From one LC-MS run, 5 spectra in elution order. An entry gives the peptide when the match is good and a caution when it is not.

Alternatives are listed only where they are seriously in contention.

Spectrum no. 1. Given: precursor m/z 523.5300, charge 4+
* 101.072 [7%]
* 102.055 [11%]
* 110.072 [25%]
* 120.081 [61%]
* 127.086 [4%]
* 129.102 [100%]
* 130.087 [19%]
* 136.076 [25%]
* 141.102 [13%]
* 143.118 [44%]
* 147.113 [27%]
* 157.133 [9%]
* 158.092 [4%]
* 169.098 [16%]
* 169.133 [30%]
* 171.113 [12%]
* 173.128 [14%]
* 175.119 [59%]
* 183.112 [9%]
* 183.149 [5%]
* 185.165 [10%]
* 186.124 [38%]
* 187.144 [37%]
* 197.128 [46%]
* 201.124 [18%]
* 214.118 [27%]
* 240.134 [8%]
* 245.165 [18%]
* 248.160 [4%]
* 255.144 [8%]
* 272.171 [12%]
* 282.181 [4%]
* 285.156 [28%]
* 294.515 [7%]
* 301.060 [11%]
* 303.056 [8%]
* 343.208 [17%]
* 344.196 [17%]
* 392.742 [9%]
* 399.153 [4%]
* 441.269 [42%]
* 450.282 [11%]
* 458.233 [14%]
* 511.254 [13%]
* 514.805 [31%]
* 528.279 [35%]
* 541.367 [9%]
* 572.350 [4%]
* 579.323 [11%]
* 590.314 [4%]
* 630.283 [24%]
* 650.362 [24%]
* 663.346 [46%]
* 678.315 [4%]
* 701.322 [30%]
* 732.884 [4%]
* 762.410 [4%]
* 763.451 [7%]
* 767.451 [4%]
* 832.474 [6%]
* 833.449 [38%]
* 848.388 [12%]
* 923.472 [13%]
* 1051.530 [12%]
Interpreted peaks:
| m/z | ion |
|---|---|
| 101.072 | immonium Q |
| 102.055 | immonium E |
| 120.081 | immonium F |
| 141.102 | b3-H2O²⁺ |
| 158.092 | y1-NH3 |
| 175.119 | y1 |
| 183.112 | b2-NH3 |
| 282.181 | b3-NH3 |
| 285.156 | internal AVN |
| 450.282 | y3 |
| 511.254 | b5-NH3 |
| 528.279 | b5 |
| 579.323 | y4 |
| 590.314 | y9²⁺ |
| 650.362 | y5 |
| 732.884 | y12²⁺ |
| 763.451 | y6 |
| 923.472 | y7 |
| 1051.530 | y8 |
Rank 1: KAVNDVN(deam)GLKQC(cam)LAEFKR
Confidence in the match: 0.99

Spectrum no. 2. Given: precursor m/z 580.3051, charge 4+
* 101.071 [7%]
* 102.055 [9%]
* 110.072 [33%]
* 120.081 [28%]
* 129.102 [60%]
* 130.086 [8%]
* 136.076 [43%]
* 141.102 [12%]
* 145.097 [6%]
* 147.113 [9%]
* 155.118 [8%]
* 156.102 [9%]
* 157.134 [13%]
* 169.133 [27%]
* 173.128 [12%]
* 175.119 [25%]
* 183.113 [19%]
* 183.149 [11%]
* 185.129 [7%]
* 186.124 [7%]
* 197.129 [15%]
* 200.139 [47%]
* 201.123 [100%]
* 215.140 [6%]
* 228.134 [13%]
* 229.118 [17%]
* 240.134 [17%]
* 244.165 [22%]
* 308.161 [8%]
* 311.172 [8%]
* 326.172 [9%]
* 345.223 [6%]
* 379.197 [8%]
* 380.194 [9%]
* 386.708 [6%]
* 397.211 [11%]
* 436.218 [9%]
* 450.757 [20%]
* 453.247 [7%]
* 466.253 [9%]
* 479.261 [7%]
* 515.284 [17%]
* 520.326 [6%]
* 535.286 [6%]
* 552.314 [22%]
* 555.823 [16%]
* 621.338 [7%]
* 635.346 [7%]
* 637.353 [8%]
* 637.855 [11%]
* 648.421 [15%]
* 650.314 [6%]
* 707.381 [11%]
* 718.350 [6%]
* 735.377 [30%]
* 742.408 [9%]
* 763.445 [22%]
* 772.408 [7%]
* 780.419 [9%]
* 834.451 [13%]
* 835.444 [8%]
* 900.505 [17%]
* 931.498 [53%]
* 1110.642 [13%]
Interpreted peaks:
| m/z | ion |
|---|---|
| 101.071 | immonium Q |
| 102.055 | immonium E |
| 110.072 | immonium H |
| 120.081 | immonium F |
| 129.102 | y1-H2O |
| 130.086 | y1-NH3 |
| 136.076 | immonium Y |
| 147.113 | y1 |
| 201.123 | a2 |
| 229.118 | b2 |
| 450.757 | y7²⁺ |
| 555.823 | y9²⁺ |
| 637.353 | y10²⁺ |
| 637.855 | y10²⁺ iso1 |
| 648.421 | y5 |
| 763.445 | y6 |
| 900.505 | y7 |
| 1110.642 | y9 |
Rank 1: DIEKAC(cam)QSIYPLHDVFVRK
Confidence in the match: 0.90

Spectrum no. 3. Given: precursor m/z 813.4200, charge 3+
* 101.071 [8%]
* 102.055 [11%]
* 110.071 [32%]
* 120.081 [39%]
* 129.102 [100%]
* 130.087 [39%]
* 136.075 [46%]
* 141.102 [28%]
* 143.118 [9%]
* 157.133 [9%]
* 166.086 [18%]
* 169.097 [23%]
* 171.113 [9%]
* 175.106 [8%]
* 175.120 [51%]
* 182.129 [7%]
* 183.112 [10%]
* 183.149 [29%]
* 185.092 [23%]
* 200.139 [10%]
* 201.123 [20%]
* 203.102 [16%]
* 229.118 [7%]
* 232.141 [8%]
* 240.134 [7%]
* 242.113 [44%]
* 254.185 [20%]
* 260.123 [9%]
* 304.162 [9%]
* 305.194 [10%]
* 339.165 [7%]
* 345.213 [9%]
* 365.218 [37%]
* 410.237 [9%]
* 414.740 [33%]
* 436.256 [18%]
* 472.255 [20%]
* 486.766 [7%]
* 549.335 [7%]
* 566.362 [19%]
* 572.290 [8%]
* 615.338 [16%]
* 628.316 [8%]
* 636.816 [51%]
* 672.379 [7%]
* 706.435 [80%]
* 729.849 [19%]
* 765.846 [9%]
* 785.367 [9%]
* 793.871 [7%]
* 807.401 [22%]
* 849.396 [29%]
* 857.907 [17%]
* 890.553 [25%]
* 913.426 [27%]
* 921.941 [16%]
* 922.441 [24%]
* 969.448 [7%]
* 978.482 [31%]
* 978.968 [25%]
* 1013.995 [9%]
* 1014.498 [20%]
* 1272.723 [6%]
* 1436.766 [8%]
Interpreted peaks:
| m/z | ion |
|---|---|
| 101.071 | immonium Q |
| 102.055 | immonium E |
| 143.118 | a1 |
| 171.113 | b1 |
| 175.120 | y1 |
| 414.740 | y7²⁺ |
| 472.255 | y8²⁺ |
| 572.290 | y10²⁺ |
| 636.816 | y11²⁺ |
| 672.379 | y6 |
| 706.435 | b6-H2O |
| 729.849 | y13²⁺ |
| 785.367 | y14-NH3²⁺ |
| 793.871 | y14²⁺ |
| 807.401 | p-H2O³⁺ |
| 849.396 | y15-NH3²⁺ |
| 857.907 | y15²⁺ |
| 913.426 | y16-NH3²⁺ |
| 921.941 | y16²⁺ |
| 922.441 | y16²⁺ iso1 |
| 978.482 | y17²⁺ |
| 1013.995 | y18²⁺ |
| 1014.498 | y18²⁺ iso1 |
Rank 1: (ac)-KIQALQQQADEAEDRAQGLQR
Confidence in the match: 0.99

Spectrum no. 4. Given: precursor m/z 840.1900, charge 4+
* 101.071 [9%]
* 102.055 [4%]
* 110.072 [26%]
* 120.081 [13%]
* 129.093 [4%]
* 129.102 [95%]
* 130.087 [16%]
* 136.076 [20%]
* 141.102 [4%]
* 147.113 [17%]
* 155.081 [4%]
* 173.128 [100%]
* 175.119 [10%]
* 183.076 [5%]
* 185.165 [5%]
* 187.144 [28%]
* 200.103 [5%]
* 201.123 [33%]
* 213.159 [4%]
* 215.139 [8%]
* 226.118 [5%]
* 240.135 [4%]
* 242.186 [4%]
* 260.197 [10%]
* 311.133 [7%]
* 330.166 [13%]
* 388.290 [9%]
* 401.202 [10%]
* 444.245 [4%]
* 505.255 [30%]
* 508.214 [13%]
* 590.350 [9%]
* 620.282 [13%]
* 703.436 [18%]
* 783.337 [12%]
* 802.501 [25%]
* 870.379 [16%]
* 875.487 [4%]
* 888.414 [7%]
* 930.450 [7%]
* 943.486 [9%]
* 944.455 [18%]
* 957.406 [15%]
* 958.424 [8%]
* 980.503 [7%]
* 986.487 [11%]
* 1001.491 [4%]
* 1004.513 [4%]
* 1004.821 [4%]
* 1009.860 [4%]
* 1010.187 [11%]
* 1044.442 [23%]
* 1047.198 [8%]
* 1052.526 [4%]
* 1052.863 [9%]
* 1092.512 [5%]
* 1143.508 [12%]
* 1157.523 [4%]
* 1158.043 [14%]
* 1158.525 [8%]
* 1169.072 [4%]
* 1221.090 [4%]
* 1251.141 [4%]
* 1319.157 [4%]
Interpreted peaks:
| m/z | ion |
|---|---|
| 101.071 | immonium Q |
| 102.055 | immonium E |
| 129.102 | y1-H2O |
| 130.087 | y1-NH3 |
| 136.076 | immonium Y |
| 147.113 | y1 |
| 173.128 | a2 |
| 201.123 | b2 |
| 242.186 | y2-H2O |
| 260.197 | y2 |
| 330.166 | b3 |
| 388.290 | y3 |
| 401.202 | b4 |
| 444.245 | internal LSDK |
| 590.350 | y5 |
| 703.436 | y6 |
| 802.501 | y7 |
| 875.487 | y14²⁺ |
| 943.486 | y23³⁺ |
| 1009.860 | y25³⁺ |
| 1010.187 | y25³⁺ iso1 |
| 1052.863 | y26³⁺ |
| 1157.523 | b19²⁺ |
Rank 1: SLEAQAEKYSQKEDRYEEEIKVLSDKLK isolated at M+1
Confidence in the match: 0.90

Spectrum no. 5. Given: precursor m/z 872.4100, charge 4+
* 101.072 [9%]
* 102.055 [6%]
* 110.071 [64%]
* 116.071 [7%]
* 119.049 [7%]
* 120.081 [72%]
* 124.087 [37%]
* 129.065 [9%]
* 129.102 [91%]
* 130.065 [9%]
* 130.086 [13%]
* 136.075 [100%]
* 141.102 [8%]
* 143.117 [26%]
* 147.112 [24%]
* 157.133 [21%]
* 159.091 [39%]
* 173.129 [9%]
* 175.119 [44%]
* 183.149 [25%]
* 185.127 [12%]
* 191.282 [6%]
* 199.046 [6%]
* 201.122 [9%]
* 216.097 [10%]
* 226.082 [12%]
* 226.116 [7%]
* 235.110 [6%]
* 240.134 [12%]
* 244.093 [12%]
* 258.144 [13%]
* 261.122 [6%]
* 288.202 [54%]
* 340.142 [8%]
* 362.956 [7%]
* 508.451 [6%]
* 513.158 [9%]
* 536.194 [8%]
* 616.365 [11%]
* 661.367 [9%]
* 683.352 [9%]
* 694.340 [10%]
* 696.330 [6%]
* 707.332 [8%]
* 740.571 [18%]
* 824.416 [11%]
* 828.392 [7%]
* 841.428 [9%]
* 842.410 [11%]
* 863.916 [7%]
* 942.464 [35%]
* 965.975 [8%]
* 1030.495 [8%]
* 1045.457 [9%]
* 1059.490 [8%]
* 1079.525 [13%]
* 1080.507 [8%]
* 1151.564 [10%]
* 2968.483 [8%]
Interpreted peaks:
| m/z | ion |
|---|---|
| 102.055 | immonium E |
| 110.071 | immonium H |
| 120.081 | immonium F |
| 136.075 | immonium Y |
| 159.091 | immonium W |
| 173.129 | internal VT-CO |
| 175.119 | y1 |
| 201.122 | internal VT |
| 216.097 | internal TN |
| 226.082 | internal NE-H2O |
| 240.134 | internal EK-H2O |
| 244.093 | internal NE |
| 258.144 | internal EK |
| 288.202 | y2 |
| 694.340 | y5 |
| 841.428 | y6 |
| 942.464 | y7 |
| 1079.525 | y8 |
Rank 1: (carb)-YPIEHGIVTNWDDMEKIWHHTFYNELR
Confidence in the match: 0.60
Other candidates: QDFDYTNEYRLTITALGEKLNDYWNEM(ox)K - 0.10; none of these - 0.30
More than one sequence is compatible with the scan.

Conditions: Taxonomy: Homo sapiens. Sample conditions: material: primary fibroblasts; treatment: untreated control; extract: nuclear protein fraction; method: LC-MS/MS Q Exactive, data-dependent, label-free. The peptides come from proteins digested with trypsin. Fragmentation was done with HCD.